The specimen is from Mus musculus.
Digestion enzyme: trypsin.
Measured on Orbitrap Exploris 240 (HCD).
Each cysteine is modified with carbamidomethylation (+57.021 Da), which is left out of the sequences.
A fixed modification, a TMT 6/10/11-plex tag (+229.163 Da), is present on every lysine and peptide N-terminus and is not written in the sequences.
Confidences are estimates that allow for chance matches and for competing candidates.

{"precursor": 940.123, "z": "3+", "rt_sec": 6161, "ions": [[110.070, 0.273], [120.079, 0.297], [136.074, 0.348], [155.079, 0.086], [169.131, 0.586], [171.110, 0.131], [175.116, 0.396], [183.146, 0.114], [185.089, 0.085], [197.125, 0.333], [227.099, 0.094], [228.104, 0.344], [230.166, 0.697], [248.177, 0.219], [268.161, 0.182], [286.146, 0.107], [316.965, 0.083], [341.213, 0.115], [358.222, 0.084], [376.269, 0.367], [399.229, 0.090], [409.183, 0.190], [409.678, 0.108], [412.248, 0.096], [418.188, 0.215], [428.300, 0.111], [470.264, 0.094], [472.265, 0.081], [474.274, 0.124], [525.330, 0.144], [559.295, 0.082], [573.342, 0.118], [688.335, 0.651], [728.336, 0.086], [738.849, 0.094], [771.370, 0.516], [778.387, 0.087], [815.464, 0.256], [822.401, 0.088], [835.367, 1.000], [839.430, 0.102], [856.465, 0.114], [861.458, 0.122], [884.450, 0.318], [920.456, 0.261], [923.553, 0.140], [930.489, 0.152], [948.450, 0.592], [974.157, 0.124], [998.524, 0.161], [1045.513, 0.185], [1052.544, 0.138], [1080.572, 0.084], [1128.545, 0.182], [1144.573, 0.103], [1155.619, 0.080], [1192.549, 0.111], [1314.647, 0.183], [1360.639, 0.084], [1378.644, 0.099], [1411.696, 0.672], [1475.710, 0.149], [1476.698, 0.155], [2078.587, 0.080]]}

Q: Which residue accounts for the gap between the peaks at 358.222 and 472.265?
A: A residue mass of 114.043, that of asparagine (N), matches the observed gap of 114.043.

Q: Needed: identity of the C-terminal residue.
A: R, that is, arginine.

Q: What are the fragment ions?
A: 175.12 = y1 +R, 474.27 = y3 +WL, 573.34 = y4 +V, 815.46 = y6 +IE, 930.49 = y7 +D, 1192.55 = y9 +M[+15.9949]D, 1378.64 = y11 +SV, 358.22 = b1 +Q, 472.27 = b2 +N, 559.30 = b3 +S, 688.34 = b4 +E, 835.37 = b5 +M[+15.9949], 948.45 = b6 +I, 1144.57 = b8 +PV, 399.23 = y6-H2O++, 1128.55 = y9-CH4SO, 1314.65 = y11-CH4SO, 1360.64 = y11-H2O, 1411.70 = y12-CH4SO, 771.37 = b5-CH4SO, 884.45 = b6-CH4SO, 1080.57 = b8-CH4SO, 920.46 = a6, 268.16 = internal PVA, 230.17 = cleaved tag

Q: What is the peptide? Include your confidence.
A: QNSEM[+15.9949]IPVAQPSVM[+15.9949]DDIEVWLR - 99%

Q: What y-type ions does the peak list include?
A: y1, y3, y4, y6, y7, y9 and y11.

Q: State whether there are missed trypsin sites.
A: Missed cleavages: none.

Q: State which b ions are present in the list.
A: b1, b2, b3, b4, b5, b6 and b8.

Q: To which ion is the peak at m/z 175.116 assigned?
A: The signal at m/z 175.116 corresponds to y1, namely the last residue (R), charge 1+.